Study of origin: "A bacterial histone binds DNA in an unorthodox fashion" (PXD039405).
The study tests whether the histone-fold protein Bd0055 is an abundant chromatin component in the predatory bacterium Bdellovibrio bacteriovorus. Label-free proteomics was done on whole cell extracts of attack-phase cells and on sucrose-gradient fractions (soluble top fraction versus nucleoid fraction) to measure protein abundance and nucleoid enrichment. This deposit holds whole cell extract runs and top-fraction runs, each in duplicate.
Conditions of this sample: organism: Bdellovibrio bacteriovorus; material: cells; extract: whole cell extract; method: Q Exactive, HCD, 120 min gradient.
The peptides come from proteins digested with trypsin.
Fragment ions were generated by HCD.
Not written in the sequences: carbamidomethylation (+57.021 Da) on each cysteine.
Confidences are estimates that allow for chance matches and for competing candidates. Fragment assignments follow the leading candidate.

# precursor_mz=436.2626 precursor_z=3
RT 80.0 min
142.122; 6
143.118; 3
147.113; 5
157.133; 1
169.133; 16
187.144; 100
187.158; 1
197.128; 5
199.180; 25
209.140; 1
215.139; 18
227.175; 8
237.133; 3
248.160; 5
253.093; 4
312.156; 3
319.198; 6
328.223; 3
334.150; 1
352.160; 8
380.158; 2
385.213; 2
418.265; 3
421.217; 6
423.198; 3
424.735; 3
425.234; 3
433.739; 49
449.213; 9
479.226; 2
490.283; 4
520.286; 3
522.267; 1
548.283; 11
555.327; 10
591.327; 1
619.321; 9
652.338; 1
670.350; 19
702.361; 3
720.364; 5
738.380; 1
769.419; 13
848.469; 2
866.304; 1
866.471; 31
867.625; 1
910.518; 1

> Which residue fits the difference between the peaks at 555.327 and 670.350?
Observed difference: 115.023. Matching residue: aspartate (D). Residue mass: 115.027.

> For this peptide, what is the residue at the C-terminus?
It is lysine (K).

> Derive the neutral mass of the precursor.
Multiplying (m/z − 1.00728) by 3 gives a neutral mass of 1305.766 Da.

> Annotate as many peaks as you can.
y1 +K = 147.113; y2 +T = 248.160; y3 +A = 319.198; y4 +V = 418.265; y5 +H = 555.327; y6 +D = 670.350; y7 +V = 769.419; y7++ = 385.213; y8 +P = 866.471; y8++ = 433.739; y9++ +L = 490.283; b2 +TI = 215.139; b3 +L = 328.223; y6-H2O = 652.338; y8-H2O = 848.469; y8-H2O++ = 424.735; b2-H2O = 197.128; a2 = 187.144; internal IL-CO = 199.180; internal HV-CO = 209.140; internal IL = 227.175; internal HV = 237.133; internal DH = 253.093; internal PVD = 312.156; internal VDH = 352.160; internal DHVA = 423.198; internal PVDH = 449.213; internal PVDHV = 548.283; internal PVDHVA = 619.321; y8-H2O++ M+1 = 425.234

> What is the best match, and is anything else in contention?
TILLPVDHVATK (almost certain)

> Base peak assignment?
The ion a2 accounts for m/z 187.144: the first 2 residues (TI), charge 1+, minus CO.

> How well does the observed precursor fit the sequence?
The theoretical m/z is 436.2625, which gives an error of +0.3 ppm.